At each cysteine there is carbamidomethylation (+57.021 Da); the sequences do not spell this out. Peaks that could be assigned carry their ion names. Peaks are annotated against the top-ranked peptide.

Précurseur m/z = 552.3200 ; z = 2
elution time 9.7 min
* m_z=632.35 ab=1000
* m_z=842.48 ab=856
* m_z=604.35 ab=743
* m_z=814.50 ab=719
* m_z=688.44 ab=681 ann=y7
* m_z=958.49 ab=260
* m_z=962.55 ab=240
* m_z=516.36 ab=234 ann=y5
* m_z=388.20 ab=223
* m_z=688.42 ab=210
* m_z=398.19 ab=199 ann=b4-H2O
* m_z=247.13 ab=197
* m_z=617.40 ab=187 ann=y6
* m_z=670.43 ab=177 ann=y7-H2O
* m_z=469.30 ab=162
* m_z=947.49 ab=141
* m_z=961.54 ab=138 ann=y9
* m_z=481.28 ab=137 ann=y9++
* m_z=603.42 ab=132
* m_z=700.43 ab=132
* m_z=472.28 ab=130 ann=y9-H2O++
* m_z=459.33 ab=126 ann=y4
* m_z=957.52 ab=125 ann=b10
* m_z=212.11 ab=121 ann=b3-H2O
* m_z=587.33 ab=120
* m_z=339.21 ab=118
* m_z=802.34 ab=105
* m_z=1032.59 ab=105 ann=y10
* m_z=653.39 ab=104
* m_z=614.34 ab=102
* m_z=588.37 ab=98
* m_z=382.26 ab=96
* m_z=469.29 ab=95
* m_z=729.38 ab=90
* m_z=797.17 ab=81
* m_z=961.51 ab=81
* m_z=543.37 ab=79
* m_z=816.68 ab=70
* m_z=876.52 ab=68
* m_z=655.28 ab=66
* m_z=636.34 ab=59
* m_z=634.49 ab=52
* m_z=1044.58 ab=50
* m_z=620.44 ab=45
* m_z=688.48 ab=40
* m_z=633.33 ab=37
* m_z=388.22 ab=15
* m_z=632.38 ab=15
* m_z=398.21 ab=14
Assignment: AASWATGALKK - 95%
Mods: none
Elemental formula: C50H82N14O14
Calculated monoisotopic mass: 1102.6135 Da
Matched intensity: 26%
Measured neutral mass: 1102.625 Da
Residues whose order the peaks leave open: S3-W4, A8-K10

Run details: Experimental condition: organism: Vibrio parahaemolyticus; strain: RIMD2210633. Peptides were produced with trypsin as the protease.